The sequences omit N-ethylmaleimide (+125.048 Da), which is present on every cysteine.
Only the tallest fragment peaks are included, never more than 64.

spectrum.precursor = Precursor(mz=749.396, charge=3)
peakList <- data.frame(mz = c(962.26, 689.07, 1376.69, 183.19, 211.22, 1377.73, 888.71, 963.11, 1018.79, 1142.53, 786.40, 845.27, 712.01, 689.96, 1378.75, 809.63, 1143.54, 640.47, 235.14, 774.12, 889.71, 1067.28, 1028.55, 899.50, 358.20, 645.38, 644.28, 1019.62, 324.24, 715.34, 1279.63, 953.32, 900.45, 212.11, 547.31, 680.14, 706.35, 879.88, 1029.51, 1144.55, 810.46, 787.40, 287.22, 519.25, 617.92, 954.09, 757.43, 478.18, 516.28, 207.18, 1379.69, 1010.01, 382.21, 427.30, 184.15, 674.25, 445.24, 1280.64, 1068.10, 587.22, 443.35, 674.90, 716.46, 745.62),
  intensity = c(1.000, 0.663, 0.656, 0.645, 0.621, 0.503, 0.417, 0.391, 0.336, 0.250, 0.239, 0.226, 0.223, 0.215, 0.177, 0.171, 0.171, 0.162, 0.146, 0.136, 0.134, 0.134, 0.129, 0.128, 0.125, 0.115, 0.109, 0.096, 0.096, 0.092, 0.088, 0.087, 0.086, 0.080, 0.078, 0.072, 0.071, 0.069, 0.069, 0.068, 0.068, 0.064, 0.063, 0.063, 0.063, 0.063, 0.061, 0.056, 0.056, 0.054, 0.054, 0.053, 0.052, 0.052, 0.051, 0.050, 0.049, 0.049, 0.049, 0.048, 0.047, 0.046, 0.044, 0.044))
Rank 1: IPIFSAAGLPHNEIAAQICR
P(correct): 0.99
Modified residues: only the fixed ones
Formula: C101H160N28O28S
Calculated mass: 2245.1678 Da
Backbone bonds with an ion: 17 of 19
Stretches of unproven order: I18-R20
Peak annotations: y17++ = 962.26; y11++ = 689.07; y11 = 1376.69; a2 = 183.19; b2 = 211.22; y11 isotope = 1377.73; y16++ = 888.71; y18++ = 1018.79; y9 = 1142.53; y6 = 786.40; y15++ = 845.27; y19+++ = 712.01; y14++ = 809.63; y9 isotope = 1143.54; y10++ = 640.47; y13++ = 774.12; y19++ = 1067.28; y8 = 1028.55; y7 = 899.50; y5++ = 358.20; y4 = 644.28; b3 = 324.24; y5 = 715.34; y10 = 1279.63; y7 isotope = 900.45; y8 isotope = 1029.51; y6 isotope = 787.40; b8 = 757.43; y3 = 516.28; y10 isotope = 1280.64; a4 = 443.35; y5 isotope = 716.46; y12++ = 745.62

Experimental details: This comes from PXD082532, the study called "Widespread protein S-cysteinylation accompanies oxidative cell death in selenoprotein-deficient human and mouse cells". The study covers Homo sapiens and Mus musculus. The study asks whether disrupting selenocysteine metabolism upstream of GPX4 drives oxidative cell death, measuring protein S-cysteinylation. PSTK-knockout human HT-1080 cells and Txnrd1-knockout mouse Pfa1 cells were treated with or without buthionine sulfoximine to deplete glutathione, in the presence of liproxstatin-1, and cysteinylated, NEM-capped and unmodified cysteines were quantified in the same run. The proteins had been digested by trypsin. MS/MS on Orbitrap Fusion Lumos, fragmentation by HCD. MS2 resolution: low (0.5 m/z tolerance).